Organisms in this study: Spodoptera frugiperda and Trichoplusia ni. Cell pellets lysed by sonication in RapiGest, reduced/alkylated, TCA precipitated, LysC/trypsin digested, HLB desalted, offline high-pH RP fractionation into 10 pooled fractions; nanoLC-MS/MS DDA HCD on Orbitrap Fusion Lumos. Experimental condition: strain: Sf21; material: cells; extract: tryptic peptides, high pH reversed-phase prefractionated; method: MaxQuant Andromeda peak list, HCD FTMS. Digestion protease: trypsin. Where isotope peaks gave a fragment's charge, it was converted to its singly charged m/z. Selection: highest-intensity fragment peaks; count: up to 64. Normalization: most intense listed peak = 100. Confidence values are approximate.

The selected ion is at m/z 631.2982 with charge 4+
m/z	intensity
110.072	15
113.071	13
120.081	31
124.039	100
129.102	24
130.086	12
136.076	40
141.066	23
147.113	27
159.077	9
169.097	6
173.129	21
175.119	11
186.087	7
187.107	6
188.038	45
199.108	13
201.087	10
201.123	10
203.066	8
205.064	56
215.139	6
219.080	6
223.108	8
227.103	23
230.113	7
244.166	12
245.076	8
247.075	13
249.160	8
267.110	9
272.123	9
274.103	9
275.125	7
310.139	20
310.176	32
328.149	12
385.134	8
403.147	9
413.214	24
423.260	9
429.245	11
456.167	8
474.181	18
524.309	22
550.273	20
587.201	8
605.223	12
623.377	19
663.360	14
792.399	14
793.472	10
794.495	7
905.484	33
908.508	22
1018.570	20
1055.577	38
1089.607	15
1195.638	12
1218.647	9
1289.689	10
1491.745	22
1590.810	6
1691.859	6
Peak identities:
147.113: y(1) +K
413.214: y(3) +HE
550.273: y(4) +H
663.360: y(5) +L
792.399: y(6) +E
905.484: y(7) +L
1018.570: y(8) +L
1089.607: y(9) +A
1218.647: y(10) +E
1289.689: y(11) +A
1491.745: y(13) +SD
1590.810: y(14) +V
1691.859: y(15) +T
247.075: b(2) +MD
605.223: b(6)
129.102: y(1)-18
130.086: y(1)-17
219.080: a(2)
230.113: internal TGA
272.123: internal AEA
274.103: internal SDA
310.139: internal PET-18
328.149: internal PET
403.147: internal DETG
110.072: imm(H)
Top candidate: MDETGAPETVSDAEALLELHHEK (0.99)
Elemental formula: C106H168N28O41S
Precursor mass error: -0.2 ppm
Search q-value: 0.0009
Stretches of unproven order: M1-D2, E3-A6, P7-E8, S11-D12, H21-E22